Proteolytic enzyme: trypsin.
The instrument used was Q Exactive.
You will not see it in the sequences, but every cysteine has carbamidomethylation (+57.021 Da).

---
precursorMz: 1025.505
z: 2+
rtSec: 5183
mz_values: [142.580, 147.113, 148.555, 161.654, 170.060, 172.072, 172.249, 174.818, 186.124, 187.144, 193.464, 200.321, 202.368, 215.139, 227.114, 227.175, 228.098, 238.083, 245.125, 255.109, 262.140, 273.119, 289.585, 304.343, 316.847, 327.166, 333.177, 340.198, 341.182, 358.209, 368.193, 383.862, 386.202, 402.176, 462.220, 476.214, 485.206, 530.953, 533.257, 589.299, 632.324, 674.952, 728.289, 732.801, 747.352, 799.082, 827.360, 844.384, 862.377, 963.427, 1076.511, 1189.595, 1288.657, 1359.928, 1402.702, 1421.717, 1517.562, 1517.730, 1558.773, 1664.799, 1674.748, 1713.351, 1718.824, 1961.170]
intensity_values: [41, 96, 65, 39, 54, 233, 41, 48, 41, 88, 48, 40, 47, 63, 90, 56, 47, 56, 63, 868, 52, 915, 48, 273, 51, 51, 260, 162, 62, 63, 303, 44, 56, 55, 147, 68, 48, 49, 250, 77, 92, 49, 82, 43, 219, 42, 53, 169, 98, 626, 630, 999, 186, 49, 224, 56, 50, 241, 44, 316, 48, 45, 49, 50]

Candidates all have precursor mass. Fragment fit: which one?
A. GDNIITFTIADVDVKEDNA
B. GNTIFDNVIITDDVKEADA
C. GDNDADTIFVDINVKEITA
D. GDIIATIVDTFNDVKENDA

B; GNTIFDNVIITDDVKEADA. How many b and y ions does each candidate match? 0 for A, 13 for B, 0 for C and 0 for D.

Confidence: 0.99
Peak annotations: b2 = 172.072, TI-CO internal = 187.144, TI internal = 215.139, II internal = 227.175, a3 = 245.125, b3-H2O = 255.109, b3 = 273.119, a4 = 358.209, b4-H2O = 368.193, b4 = 386.202, FDNV internal = 476.214, y5 = 533.257, y6 = 632.324, y7 = 747.352, b8-NH3 = 844.384, y8 = 862.377, y9 = 963.427, y10 = 1076.511, y11 = 1189.595, y12 = 1288.657, y13 = 1402.702, y15 = 1664.799